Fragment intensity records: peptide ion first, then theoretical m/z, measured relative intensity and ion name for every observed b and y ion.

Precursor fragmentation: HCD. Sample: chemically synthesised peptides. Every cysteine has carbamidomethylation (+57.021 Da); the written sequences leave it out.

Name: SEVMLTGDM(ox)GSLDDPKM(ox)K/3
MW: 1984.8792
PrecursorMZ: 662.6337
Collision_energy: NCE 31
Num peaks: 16
147.113 13 y1
217.082 100 b2
294.148 13 y2
316.150 53 b3
447.191 5 b4
519.296 70 y4
560.275 3 b5
577.265 4 y10²⁺
634.323 17 y5
713.813 32 y13²⁺
749.350 5 y6
770.355 18 y14²⁺
835.875 5 y15²⁺
885.410 4 y16²⁺
949.466 5 y8
1006.487 11 y9

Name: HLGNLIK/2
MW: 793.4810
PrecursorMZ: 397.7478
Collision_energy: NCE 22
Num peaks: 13
147.113 53 y1
251.150 47 b2
260.197 11 y2
268.153 3 b5²⁺
308.172 1 b3
324.695 2 b6²⁺
373.281 2 y3
422.215 20 b4
487.324 1 y4
535.299 100 b5
544.345 69 y5
648.383 63 b6
657.429 59 y6

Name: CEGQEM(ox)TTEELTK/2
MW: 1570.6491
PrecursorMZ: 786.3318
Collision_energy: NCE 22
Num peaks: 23
147.113 17 y1
248.160 33 y2
290.081 83 b2
347.102 19 b3
361.245 23 y3
475.161 33 b4
490.287 23 y4
604.203 26 b5
619.330 18 y5
641.795 21 y11²⁺
720.377 25 y6
751.239 13 b6
821.425 40 y7
852.286 7 b7
953.334 5 b8
968.461 50 y8
1082.376 14 b9
1097.503 80 y9
1211.419 15 b10
1225.562 17 y10
1282.583 100 y11
1324.503 14 b11
1425.551 16 b12

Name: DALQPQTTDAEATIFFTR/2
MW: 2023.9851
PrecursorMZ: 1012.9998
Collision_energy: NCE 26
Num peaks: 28
175.119 2 y1
187.071 16 b2
276.167 4 y2
300.155 48 b3
423.235 8 y3
428.214 26 b4
525.267 2 b5
570.303 19 y4
653.325 3 b6
683.388 5 y5
750.870 1 y13²⁺
754.373 3 b7
784.435 7 y6
799.396 100 y14²⁺
863.426 8 y15²⁺
919.968 1 y16²⁺
970.448 1 b9
984.515 7 y8
1041.485 1 b10
1055.552 8 y9
1170.579 9 y10
1241.564 1 b12
1271.627 10 y11
1342.612 1 b13
1372.674 10 y12
1455.696 1 b14
1500.733 1 y13
1597.786 42 y14

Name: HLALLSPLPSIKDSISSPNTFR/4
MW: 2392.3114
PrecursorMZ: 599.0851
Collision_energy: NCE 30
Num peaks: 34
175.119 4 y1
251.150 9 b2
317.669 34 y5²⁺
322.187 7 y2
361.185 4 y6²⁺
366.724 5 b7²⁺
423.235 4 y3
435.271 14 b4
516.939 7 y14³⁺
537.278 9 y4
548.355 15 b5
586.984 1 y16³⁺
626.320 8 y11²⁺
634.331 34 y5
635.388 42 b6
682.862 3 y12²⁺
693.411 2 b13²⁺
721.363 11 y6
726.378 7 y13²⁺
732.440 1 b7
736.927 5 b14²⁺
774.904 100 y14²⁺
793.469 1 b15²⁺
808.395 24 y7
831.446 4 y15²⁺
845.524 15 b8
879.973 6 y16²⁺
921.479 3 y8
923.489 3 y17²⁺
1008.511 6 y9
1029.609 1 b10
1123.538 9 y10
1142.693 1 b11
1251.633 4 y11

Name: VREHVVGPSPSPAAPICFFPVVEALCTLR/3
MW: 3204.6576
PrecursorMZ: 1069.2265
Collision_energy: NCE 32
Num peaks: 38
175.119 10 y1
256.177 2 b2
385.219 2 b3
481.260 4 y8²⁺
481.264 4 b9²⁺
522.278 4 b4
549.281 6 y4
573.307 12 b11²⁺
579.321 9 y10²⁺
621.347 15 b5
621.833 3 b12²⁺
652.855 3 y11²⁺
657.352 16 b13²⁺
662.365 6 y5
692.870 44 b14²⁺
720.415 23 b6
733.403 12 y6
741.397 11 b15²⁺
777.437 6 b7
797.939 9 b16²⁺
862.445 16 y7
877.954 10 b17²⁺
911.473 3 y15²⁺
951.488 9 b18²⁺
961.514 27 y8
961.521 27 b9
1025.022 7 b19²⁺
1060.582 12 y9
1145.606 11 b11
1157.635 100 y10
1272.657 3 b24²⁺
1304.703 23 y11
1313.696 8 b13
1384.733 37 b14
1451.771 12 y12
1594.870 5 b16
1611.802 9 y13
1724.886 4 y14

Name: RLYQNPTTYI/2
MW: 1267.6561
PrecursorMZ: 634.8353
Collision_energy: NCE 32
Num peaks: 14
132.102 10 y1
270.192 3 b2
295.165 45 y2
338.182 8 b5²⁺
386.709 3 b6²⁺
396.213 3 y3
433.256 5 b3
437.233 3 b7²⁺
561.314 23 b4
594.313 6 y5
675.357 100 b5
873.458 22 b7
974.505 52 b8
1137.569 14 b9

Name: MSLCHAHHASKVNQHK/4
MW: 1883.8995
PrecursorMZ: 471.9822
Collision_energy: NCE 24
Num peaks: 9
147.113 4 y1
219.080 8 b2
350.193 6 y9³⁺
419.178 3 b7²⁺
518.588 20 y13³⁺
524.786 3 y9²⁺
556.283 32 y14³⁺
580.272 10 b15³⁺
585.294 100 y15³⁺

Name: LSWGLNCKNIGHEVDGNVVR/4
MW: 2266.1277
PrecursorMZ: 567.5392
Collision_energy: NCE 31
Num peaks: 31
175.119 13 y1
201.123 37 b2
274.187 4 y2
373.256 3 y3
444.224 3 b4
444.233 3 y8²⁺
487.299 2 y4
512.762 17 y9²⁺
532.935 3 y14³⁺
537.263 1 b9²⁺
541.273 16 y10²⁺
544.320 25 y5
570.950 10 y15³⁺
597.815 5 y11²⁺
608.644 15 y16³⁺
622.316 12 b11²⁺
627.651 77 y17³⁺
654.836 12 y12²⁺
659.347 28 y6
689.678 90 y18³⁺
718.688 100 y19³⁺
718.884 7 y13²⁺
758.416 30 y7
798.899 10 y14²⁺
855.921 22 y15²⁺
887.458 23 y8
912.463 7 y16²⁺
940.973 31 y17²⁺
1024.517 4 y9
1081.538 6 y10
1308.666 2 y12

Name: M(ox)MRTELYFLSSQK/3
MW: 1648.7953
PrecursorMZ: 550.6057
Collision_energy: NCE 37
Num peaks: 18
147.113 29 y1
268.620 2 b4²⁺
275.171 17 y2
333.141 16 b5²⁺
362.203 37 y3
389.683 7 b6²⁺
435.184 2 b3
449.235 100 y4
536.232 5 b4
562.320 75 y5
665.275 91 b5
686.367 20 y11²⁺
688.323 3 b11²⁺
709.388 74 y6
778.359 84 b6
872.451 25 y7
941.422 38 b7
1088.490 12 b8

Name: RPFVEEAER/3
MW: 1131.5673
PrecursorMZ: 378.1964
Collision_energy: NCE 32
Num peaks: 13
175.119 40 y1
188.103 2 y3²⁺
254.161 40 b2
304.162 17 y2
315.174 1 b5²⁺
375.199 48 y3
401.230 100 b3
500.298 36 b4
504.241 46 y4
629.341 15 b5
633.284 34 y5
732.352 2 y6
758.383 3 b6

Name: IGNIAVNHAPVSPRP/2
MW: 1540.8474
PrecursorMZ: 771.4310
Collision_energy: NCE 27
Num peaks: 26
116.071 2 y1
285.156 30 b3
369.224 13 y3
398.240 10 b4
430.741 2 y8²⁺
456.257 19 y4
469.277 13 b5
487.762 4 y9²⁺
537.296 10 y10²⁺
555.325 4 y5
568.345 10 b6
572.815 20 y11²⁺
629.357 12 y12²⁺
652.378 100 y6
686.378 15 y13²⁺
713.899 22 b14²⁺
714.889 19 y14²⁺
723.415 51 y7
819.447 21 b8
860.474 33 y8
890.484 50 b9
974.517 55 y9
1073.585 29 y10
1086.605 9 b11
1144.622 33 y11
1173.637 6 b12